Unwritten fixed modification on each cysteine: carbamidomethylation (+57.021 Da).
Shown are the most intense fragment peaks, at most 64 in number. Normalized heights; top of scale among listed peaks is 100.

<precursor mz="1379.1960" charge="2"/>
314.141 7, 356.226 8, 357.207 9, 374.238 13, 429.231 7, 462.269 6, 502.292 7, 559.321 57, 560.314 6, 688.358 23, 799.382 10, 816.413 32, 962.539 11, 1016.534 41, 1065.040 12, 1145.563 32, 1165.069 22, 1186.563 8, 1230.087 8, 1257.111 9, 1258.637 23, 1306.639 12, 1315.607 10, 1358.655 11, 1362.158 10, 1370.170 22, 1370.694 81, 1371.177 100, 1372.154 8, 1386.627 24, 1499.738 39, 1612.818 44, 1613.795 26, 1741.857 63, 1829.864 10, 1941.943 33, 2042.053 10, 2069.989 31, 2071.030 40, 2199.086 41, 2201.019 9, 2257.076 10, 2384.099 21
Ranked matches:
1. SVLEAENSAEREALLESLQEGQQVK | 0.99
Modified residues: none
Molecular formula: C115H193N33O45
Calculated monoisotopic mass: 2756.3828 Da
Explained intensity: 72%
Bonds covered: 13 of 24
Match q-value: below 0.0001
Organism: Pseudomonas aeruginosa
Neutral mass: 2756.377 Da
Marked peaks: 374.24 y3; 502.29 y4; 559.32 y5; 688.36 y6; 816.41 y7; 1016.53 y9; 1145.56 y10; 1258.64 y11; 1065.04 y19^2+; 1165.07 y21^2+; 429.23 b4; 1186.56 b11; 1315.61 b12; 1386.63 b13; 1499.74 b14; 1612.82 b15; 1741.86 b16; 1941.94 b18; 2069.99 b19; 2199.09 b20; 2384.10 b22; 356.23 y3-H2O; 357.21 y3-NH3; 799.38 y7-NH3; 1358.66 a13; 1370.17 precursor-H2O^2+; 1370.69 precursor-NH3^2+

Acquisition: The sample analysed here came from Pseudomonas aeruginosa PAO1. The sample: strain: PAO1; material: cell lysate; medium: iron-starvation medium. Cleaved with trypsin. Data acquired on Q Exactive.